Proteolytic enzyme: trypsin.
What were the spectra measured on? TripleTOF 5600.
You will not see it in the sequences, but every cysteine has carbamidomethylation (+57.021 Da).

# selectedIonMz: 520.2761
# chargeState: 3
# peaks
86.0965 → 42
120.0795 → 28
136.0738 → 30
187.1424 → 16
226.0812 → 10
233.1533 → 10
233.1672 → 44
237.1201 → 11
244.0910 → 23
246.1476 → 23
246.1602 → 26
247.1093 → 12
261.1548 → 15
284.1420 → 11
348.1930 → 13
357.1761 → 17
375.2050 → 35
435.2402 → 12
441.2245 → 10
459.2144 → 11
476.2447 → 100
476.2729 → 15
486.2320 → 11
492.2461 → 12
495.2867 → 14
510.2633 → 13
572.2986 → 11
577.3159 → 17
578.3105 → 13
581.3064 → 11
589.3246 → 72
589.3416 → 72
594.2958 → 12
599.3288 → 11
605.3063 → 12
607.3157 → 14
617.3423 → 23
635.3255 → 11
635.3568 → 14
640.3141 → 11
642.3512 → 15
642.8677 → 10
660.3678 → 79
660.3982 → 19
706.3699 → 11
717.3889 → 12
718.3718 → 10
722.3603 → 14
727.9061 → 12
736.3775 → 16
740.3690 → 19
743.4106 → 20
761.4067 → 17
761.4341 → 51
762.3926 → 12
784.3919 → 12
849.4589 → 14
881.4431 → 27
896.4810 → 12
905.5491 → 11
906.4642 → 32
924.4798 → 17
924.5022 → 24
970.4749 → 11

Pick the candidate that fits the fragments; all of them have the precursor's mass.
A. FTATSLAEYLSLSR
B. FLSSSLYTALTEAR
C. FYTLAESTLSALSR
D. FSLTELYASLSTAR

Chosen: B (FLSSSLYTALTEAR). Matched b and y ions stand at 1 for A, 11 for B, 1 for C and 3 for D.

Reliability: 0.99
Peak annotations:
86.0965: imm(L/I)
120.0795: imm(F)
136.0738: imm(Y)
233.1672: a2
246.1602: y2
261.1548: b2
348.1930: b3
375.2050: y3
459.2144: y4-17
476.2447: y4
572.2986: y5-17
589.3246: y5
642.3512: y6-18
660.3678: y6
706.3699: y13^2
743.4106: y7-18
761.4067: y7
881.4431: b8-18
906.4642: y8-18
924.4798: y8
970.4749: b9